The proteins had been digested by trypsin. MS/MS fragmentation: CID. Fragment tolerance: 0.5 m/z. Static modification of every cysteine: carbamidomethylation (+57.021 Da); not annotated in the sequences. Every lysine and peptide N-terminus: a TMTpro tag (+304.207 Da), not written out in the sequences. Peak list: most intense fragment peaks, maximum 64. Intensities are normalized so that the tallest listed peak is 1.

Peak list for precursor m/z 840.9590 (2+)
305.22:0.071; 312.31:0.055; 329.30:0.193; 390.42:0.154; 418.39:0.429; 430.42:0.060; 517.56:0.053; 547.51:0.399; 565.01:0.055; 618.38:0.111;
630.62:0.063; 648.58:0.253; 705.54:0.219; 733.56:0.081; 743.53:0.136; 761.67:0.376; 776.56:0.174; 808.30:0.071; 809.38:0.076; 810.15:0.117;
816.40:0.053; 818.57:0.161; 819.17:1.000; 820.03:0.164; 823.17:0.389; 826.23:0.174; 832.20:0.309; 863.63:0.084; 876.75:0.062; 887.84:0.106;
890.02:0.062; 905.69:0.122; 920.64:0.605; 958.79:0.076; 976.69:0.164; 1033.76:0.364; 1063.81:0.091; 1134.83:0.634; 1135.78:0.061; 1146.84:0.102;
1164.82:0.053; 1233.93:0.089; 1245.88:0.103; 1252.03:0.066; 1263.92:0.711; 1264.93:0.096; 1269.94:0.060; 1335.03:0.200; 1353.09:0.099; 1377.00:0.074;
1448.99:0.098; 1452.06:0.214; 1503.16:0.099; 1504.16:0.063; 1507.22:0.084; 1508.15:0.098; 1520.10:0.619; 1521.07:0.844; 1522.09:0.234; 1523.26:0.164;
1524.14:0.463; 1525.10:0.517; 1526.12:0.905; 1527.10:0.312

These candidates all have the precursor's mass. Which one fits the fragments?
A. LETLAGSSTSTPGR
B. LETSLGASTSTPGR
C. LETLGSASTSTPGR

Best fit: C

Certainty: 0.99
Fragment annotation:
329.30: y3
430.42: y4
618.38: y6
705.54: y7
776.56: y8
863.63: y9
920.64: y10
1033.76: y11
1134.83: y12
1263.92: y13
418.39: b1
547.51: b2
648.58: b3
761.67: b4
818.57: b5
905.69: b6
976.69: b7
1063.81: b8
1164.82: b9
1252.03: b10
312.31: y3-NH3
1245.88: y13-H2O
630.62: b3-H2O
743.53: b4-H2O
887.84: b6-H2O
958.79: b7-H2O
1146.84: b9-H2O
1233.93: b10-H2O
390.42: a1
733.56: a4
832.20: precursor-H2O^2
1135.78: y12 isotope
1264.93: y13 isotope